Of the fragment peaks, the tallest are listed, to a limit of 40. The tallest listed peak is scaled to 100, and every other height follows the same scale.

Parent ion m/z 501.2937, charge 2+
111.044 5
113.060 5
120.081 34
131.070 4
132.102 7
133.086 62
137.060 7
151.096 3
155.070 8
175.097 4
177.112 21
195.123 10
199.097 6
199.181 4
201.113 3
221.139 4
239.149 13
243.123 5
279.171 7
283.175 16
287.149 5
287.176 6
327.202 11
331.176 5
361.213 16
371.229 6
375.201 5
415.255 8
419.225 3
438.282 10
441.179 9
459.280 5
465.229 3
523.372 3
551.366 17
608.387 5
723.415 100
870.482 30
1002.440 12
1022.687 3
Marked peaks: 132.102 y1 +L, 279.171 y2 +F, 438.282 b4, 551.366 b5 +I, 608.387 b6 +G, 723.415 b7 +D, 870.482 b8 +F, 523.372 a5, 120.081 imm. F
Leading candidate: RPALIGDFL, probability 99%
Mods: none; Chemical formula: C47H76N12O12; Calculated monoisotopic mass: 1000.5706 Da; Error: +2.3 ppm; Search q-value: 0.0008; Protein's organism: Homo sapiens; Measured neutral mass: 1000.573 Da; Order not fixed by the main ion series: R1-L4

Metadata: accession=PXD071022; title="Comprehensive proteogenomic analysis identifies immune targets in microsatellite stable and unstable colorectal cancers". The biological source of the sample is Homo sapiens. HLA class I immunopeptidomics of primary colorectal tumours was combined with matched RNA-seq. The aim was to find tumour-associated and aberrantly expressed tumour-specific antigens, and to test whether microsatellite-stable tumours are antigen poor compared with microsatellite-unstable ones. Each tumour gave one immunoprecipitation, injected twice. Experimental condition: material: primary tumor tissue (colon); clinical group: colorectal adenocarcinoma; extract: HLA class I peptides (W6/32 immunoprecipitation). Digestion: none; peptides measured without protease treatment. Instrument for these spectra: Orbitrap Ascend.